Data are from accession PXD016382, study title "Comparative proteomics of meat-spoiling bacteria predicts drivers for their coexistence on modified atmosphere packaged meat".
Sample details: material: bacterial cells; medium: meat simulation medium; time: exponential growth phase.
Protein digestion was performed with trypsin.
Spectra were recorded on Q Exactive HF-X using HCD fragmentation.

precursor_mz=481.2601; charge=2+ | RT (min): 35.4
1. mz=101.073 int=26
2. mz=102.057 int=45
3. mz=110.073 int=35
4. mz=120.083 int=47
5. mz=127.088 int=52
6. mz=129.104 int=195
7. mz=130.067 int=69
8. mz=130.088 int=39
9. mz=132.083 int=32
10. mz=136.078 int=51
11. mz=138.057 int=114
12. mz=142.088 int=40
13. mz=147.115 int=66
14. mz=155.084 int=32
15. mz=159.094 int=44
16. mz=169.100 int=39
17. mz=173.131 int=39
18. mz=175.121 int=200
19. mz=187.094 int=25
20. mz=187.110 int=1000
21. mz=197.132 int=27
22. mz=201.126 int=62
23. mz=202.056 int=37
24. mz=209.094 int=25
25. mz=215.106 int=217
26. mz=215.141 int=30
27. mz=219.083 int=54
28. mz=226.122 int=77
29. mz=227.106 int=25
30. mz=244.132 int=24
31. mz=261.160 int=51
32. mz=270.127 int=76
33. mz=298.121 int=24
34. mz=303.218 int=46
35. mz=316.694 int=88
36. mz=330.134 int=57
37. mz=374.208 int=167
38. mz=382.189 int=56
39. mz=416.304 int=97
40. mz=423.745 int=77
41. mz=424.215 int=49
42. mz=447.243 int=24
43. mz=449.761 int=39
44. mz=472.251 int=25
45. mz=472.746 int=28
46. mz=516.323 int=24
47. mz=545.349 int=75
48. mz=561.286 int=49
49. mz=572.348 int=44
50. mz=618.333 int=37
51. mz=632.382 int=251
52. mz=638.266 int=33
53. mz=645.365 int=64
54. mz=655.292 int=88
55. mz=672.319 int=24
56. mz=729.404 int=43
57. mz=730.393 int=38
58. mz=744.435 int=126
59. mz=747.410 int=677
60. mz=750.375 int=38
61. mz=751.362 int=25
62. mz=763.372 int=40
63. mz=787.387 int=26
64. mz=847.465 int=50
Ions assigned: y1 (175.121); y2 (303.218); y3 (416.304); y4 (545.349); y5 (632.382); y5(2+) (316.694); y6 (747.410); y6(2+) (374.208); y7(2+) (423.745); b2 (215.106); b3 (330.134); b7 (787.387); y6-18 (729.404); a2 (187.110); p-18(2+) (472.251); p-17(2+) (472.746); imm E (102.057)
Rank 1: DVDSEIKR
Estimated probability: 99%
Other candidates: none in contention
Formula: C39H68N12O16 | Theoretical neutral mass: 960.4876 Da | Share of listed intensity explained: 58% | Cleavages seen: 7 of 7 | Measured neutral mass: 960.506 Da | Specificity: one end was not made by the enzyme | Residues whose order the peaks leave open: none